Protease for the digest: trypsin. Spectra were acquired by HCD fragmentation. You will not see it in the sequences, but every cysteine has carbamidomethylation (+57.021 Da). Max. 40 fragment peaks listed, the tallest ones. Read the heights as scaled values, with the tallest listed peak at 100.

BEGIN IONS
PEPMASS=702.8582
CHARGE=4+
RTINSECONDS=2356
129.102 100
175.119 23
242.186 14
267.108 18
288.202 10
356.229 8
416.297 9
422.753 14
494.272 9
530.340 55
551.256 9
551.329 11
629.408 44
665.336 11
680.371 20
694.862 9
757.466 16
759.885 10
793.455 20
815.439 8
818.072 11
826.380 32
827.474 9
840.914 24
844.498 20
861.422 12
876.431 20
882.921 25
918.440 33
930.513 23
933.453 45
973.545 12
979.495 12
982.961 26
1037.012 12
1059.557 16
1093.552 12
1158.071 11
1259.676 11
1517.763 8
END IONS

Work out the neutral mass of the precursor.
With 1.00728 as the proton mass, (m/z − 1.00728) × 4 = 2807.404 Da.

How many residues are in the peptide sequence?
24 residues long.

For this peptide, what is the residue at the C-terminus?
Arginine (R)

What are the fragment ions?
y1+	175.119
int(KL)	242.186
int(Q(+0.98)H)	267.108
y2+	288.202
int(NKL)	356.229
y3+	416.297
y7++	422.753
b4+	494.272
y4+	530.340
b14+++	551.256
y5+	629.408
y6+	757.466
y21+++	818.072
b14++	826.380
y7-NH3+	827.474
y7+	844.498
b15++	882.921
b16++	918.440
y8+	973.545
y17++	979.495
b17++	982.961
y18++	1037.012
y19++	1093.552
y20++	1158.071

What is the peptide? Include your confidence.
{"KVQ(+0.98)HELDEAEERADIAESQVNKLR": 0.99}

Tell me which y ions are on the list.
y1, y2, y3, y4, y5, y6, y7, y8, y17, y18, y19, y20 and y21.